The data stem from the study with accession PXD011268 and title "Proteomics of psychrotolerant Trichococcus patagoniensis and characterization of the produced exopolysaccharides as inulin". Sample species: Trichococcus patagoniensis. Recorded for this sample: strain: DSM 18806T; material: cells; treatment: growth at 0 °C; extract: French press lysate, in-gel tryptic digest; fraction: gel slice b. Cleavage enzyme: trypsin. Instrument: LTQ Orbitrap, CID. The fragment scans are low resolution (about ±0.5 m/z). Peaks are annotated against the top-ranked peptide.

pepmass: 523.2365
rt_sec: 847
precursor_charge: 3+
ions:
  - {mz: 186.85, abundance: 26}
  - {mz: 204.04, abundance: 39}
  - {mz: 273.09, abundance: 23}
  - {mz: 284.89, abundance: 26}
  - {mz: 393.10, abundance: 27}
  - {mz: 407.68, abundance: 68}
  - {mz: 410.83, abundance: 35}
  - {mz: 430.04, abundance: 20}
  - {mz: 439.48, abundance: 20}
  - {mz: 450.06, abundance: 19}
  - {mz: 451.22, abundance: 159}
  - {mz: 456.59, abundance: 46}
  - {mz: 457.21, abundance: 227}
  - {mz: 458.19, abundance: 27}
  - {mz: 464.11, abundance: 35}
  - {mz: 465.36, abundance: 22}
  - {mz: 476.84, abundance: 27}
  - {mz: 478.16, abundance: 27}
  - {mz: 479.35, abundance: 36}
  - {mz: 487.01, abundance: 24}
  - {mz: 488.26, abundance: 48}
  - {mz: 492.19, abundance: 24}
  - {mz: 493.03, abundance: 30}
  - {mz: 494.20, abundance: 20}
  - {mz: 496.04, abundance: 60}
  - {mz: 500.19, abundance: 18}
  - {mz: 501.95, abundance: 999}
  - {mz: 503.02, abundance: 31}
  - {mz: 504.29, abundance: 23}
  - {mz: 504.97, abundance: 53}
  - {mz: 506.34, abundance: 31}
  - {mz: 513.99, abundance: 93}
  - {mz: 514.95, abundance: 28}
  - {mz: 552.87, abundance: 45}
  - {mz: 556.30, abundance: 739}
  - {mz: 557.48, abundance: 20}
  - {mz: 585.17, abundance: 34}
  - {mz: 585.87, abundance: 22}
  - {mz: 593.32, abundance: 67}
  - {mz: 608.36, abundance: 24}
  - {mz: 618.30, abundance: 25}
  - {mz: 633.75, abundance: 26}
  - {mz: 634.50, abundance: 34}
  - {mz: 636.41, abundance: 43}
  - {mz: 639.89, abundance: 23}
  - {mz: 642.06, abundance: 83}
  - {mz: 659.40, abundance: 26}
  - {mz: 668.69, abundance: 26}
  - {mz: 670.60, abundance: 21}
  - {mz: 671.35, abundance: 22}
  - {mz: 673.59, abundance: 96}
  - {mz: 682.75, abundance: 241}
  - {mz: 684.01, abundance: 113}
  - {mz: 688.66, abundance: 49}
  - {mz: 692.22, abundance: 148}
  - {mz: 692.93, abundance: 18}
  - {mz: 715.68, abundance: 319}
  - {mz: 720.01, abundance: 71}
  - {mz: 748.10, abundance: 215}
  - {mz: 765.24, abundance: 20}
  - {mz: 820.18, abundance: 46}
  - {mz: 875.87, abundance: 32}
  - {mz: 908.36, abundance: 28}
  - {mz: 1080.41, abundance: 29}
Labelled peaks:
204.04 → y2
284.89 → b2
410.83 → y7 2+
457.21 → b4
458.19 → b4 13C
464.11 → y4
488.26 → b9 2+
492.19 → y8 2+
552.87 → b10 2+
556.30 → y10 2+
585.17 → b6
593.32 → y5
618.30 → b11 2+
642.06 → y12 2+
673.59 → b12-H2O 2+
682.75 → b12 2+
692.22 → y6
715.68 → y13 2+
748.10 → b7
First choice: HM[Oxidation]GDAGYKVEMEGK
Confidence: high
Molecular formula: C65H102N18O23S2
Bonds covered: 10 of 13
Residues whose order the peaks leave open: G3-D4, A5-G6, G13-K14